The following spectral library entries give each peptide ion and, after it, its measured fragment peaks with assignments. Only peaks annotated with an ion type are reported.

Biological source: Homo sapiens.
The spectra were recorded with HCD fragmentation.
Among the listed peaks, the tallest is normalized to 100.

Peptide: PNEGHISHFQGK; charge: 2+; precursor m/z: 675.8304
(110.071,73) (imm(H))
(120.080,37) (imm(F))
(129.102,100) (y1-H2O)
(130.086,15) (y1-NH3)
(147.113,39) (y1)
(184.107,31) (a2)
(186.123,28) (y2-H2O)
(195.087,18) (GH internal)
(204.134,72) (y2)
(212.102,85) (b2)
(225.098,23) (SH internal)
(244.092,11) (NE internal)
(285.134,12) (HF internal)
(308.171,7) (GHI internal)
(314.182,36) (y3-H2O)
(315.165,54) (y3-NH3)
(324.130,15) (EGH internal)
(332.192,43) (y3)
(338.182,15) (HIS internal)
(341.144,28) (b3)
(372.166,12) (SHF internal)
(438.172,13) (NEGH internal)
(479.260,35) (y4)
(500.223,13) (SHFQ internal)
(507.229,31) (a5)
(535.223,41) (b5)
(616.318,26) (y5)
(620.313,13) (a6)
(648.306,23) (b6)
(703.350,55) (y6)
(735.339,12) (b7)
(816.430,24) (y7)
(844.398,12) (a8)
(854.392,11) (b8-H2O)
(872.396,20) (b8)
(935.487,7) (y8-H2O)
(953.485,17) (y8)
(991.470,12) (a9)
(1010.515,33) (y9)
(1019.457,13) (b9)
(1139.549,13) (y10)
(1253.591,16) (y11)
Chance of being right: 99%